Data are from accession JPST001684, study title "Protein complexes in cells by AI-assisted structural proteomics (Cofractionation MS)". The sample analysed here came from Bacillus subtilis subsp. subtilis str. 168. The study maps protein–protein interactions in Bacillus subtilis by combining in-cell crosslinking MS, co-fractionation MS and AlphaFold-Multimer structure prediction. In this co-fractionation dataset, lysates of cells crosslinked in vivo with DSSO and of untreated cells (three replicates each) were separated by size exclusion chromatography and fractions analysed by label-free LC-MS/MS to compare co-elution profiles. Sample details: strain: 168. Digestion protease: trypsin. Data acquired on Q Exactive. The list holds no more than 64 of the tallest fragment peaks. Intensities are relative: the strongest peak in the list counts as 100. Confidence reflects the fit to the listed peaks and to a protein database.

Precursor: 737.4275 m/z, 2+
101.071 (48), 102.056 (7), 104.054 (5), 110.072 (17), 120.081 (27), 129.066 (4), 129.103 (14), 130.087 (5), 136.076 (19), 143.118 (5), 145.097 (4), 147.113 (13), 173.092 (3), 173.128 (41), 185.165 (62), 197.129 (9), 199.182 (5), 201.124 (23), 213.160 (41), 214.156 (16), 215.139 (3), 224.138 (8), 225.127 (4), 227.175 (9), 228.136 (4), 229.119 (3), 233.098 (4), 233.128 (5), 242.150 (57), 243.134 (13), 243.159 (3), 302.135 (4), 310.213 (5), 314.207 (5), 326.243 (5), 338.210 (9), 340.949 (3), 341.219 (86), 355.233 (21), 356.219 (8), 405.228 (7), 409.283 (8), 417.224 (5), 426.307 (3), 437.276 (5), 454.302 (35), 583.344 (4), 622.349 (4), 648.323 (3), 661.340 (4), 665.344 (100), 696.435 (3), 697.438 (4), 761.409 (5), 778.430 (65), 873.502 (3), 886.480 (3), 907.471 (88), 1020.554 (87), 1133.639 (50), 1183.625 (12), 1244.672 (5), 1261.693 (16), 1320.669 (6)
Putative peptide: VLQLLELPYRVM - 99%
Modifications: none | Calculated mass: 1472.8425 Da | Precursor mass error: -1.4 ppm | Matched intensity: 77% | Bonds covered: 7 of 11 | Organism: Bacillus subtilis | Cleavage: one end was not made by the enzyme
Marked peaks:
101.071 48 Imm-Q
102.056 7 Imm-E
104.054 5 Imm-M
110.072 17 ?
120.081 27 ?
129.066 4 ?
129.103 14 ?
130.087 5 ?
136.076 19 Imm-Y
143.118 5 ?
145.097 4 ?
147.113 13 ?
173.092 3 ?
173.128 41 ?
185.165 62 a2
197.129 9 ?
199.182 5 internal LL-CO
201.124 23 ?
213.160 41 b2
214.156 16 internal LQ-CO
215.139 3 internal LE-CO
224.138 8 ?
225.127 4 ?
227.175 9 internal LL
228.136 4 ?
229.119 3 ?
233.098 4 ?
233.128 5 ?
242.150 57 internal LQ
243.134 13 internal LE
243.159 3 ?
302.135 4 ?
310.213 5 ?
314.207 5 ?
326.243 5 ?
338.210 9 internal LLE-H2O
340.949 3 ?
341.219 86 b3
355.233 21 internal LQL
356.219 8 internal LLE
405.228 7 y3
409.283 8 ?
417.224 5 internal PYR
426.307 3 a4
437.276 5 b4-NH3
454.302 35 b4
583.344 4 ?
622.349 4 y10-H2O++
648.323 3 y5-NH3
661.340 4 ?
665.344 100 y5
696.435 3 b6
697.438 4 ?
761.409 5 y6-NH3
778.430 65 y6
873.502 3 ?
886.480 3 ?
907.471 88 y7
1020.554 87 y8
1133.639 50 y9
1183.625 12 ?
1244.672 5 y10-NH3
1261.693 16 y10
1320.669 6 ?